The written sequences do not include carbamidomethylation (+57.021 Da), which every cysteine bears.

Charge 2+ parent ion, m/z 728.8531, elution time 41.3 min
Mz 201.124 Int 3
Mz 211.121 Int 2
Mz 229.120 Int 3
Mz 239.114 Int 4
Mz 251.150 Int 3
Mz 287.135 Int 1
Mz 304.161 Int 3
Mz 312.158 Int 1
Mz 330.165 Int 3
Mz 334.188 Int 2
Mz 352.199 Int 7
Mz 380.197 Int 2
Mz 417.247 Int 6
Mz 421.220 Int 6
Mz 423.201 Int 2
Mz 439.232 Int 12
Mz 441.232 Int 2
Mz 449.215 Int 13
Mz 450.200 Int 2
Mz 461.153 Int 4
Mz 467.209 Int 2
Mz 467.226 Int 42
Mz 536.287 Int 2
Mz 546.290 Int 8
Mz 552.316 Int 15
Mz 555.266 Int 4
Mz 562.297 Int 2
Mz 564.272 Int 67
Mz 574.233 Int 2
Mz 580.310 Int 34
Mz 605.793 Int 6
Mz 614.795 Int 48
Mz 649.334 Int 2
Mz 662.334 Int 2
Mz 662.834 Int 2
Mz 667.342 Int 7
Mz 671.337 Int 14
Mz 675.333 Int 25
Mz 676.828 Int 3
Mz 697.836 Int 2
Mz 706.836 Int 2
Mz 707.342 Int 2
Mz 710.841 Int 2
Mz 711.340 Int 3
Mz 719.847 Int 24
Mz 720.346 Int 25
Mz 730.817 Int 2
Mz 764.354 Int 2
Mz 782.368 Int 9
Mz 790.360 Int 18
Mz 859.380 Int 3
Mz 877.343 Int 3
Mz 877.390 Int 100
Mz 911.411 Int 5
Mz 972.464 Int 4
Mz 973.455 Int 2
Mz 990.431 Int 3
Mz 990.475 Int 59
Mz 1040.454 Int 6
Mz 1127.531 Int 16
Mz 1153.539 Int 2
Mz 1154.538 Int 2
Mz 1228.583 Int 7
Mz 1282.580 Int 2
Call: DLTHLSDEEIER
Posterior probability: 99%
Alternative assignments: none
Calculated monoisotopic mass: 1455.6842 Da; Explained intensity: 94%; Backbone bonds with an ion: 11 of 11; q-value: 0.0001; Measured neutral mass: 1455.692 Da
Annotated peaks:
ion	m/z
a2	201.124
internal TH-CO	211.121
b2	229.120
internal TH	239.114
internal HL	251.150
y2-NH3	287.135
y2	304.161
b3-H2O	312.158
b3	330.165
internal LTH-H2O	334.188
internal LTH	352.199
y3	417.247
a4	439.232
b4-H2O	449.215
internal SDEE	461.153
b4	467.226
y4	546.290
a5	552.316
y9-H2O 2+	555.266
b5-H2O	562.297
y9 2+	564.272
b5	580.310
y10-H2O 2+	605.793
y10 2+	614.795
b6-H2O	649.334
y11-H2O 2+	662.334
y11-H2O 2+ isotope	662.834
b6	667.342
y11 2+	671.337
y5	675.333
p-H2O 2+	719.847
p-H2O 2+ isotope	720.346
b7-H2O	764.354
b7	782.368
y6	790.360
y7-H2O	859.380
y7	877.390
b8	911.411
y8-H2O	972.464
y8-NH3	973.455
y8	990.475
b9	1040.454
y9	1127.531
b10	1153.539
b10 isotope	1154.538
y10	1228.583
b11	1282.580

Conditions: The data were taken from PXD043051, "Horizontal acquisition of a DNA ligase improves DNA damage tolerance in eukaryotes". The sample analysed here came from Adineta vaga. Sample details: material: whole animal soluble protein extract. Proteins were digested with trypsin. The measurements were made on timsTOF Pro.